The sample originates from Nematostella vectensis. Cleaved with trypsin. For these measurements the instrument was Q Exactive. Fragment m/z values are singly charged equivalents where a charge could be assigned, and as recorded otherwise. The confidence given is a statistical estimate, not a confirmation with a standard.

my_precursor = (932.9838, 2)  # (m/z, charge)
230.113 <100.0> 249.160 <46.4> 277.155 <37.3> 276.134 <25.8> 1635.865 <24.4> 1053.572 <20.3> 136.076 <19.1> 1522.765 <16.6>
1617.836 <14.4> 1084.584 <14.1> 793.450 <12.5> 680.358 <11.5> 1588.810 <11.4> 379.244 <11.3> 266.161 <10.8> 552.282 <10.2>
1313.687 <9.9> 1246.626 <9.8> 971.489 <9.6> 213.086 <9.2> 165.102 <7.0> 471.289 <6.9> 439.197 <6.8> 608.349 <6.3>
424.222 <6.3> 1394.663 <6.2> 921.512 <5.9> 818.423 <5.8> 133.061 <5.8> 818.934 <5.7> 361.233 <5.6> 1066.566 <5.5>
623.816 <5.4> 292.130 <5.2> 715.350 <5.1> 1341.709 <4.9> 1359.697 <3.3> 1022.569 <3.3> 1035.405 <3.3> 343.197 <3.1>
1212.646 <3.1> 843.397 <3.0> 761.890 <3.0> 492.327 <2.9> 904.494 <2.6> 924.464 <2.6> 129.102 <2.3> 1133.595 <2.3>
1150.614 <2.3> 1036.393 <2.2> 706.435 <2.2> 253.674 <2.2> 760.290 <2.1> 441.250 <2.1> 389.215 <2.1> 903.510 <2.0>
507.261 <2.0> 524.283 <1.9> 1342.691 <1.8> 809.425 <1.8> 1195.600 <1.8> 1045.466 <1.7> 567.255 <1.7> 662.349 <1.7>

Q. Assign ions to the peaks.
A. 133.06 (y1); 230.11 (y2); 343.20 (y3); 471.29 (y4); 608.35 (y5); 1022.57 (y9); 1150.61 (y10); 1313.69 (y11); 1588.81 (y13); 277.16 (b2); 424.22 (b3); 552.28 (b4); 715.35 (b5); 843.40 (b6); 1045.47 (b8); 1394.66 (b11); 1522.77 (b12); 761.89 (b12 2+); 1635.87 (b13); 818.42 (b13 2+); 213.09 (y2-NH3); 1133.60 (y10-NH3); 1617.84 (b13-H2O); 809.43 (b13-H2O 2+); 249.16 (a2); 524.28 (a4); 924.46 (precursor-NH3 2+); 266.16 (int. HK); 276.13 (int. FQ); 292.13 (int. QY); 379.24 (int. IHK); 389.22 (int. IFQ); 439.20 (int. FQY); 492.33 (int. IHKI); 567.26 (int. FQYQ); 136.08 (Imm-Y)

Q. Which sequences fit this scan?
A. YIFQYQSDVIHKIPN (firm)

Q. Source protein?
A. Vitellogenin (NEMVEDRAFT_v1g205229, A7S177), residues 22 to 36.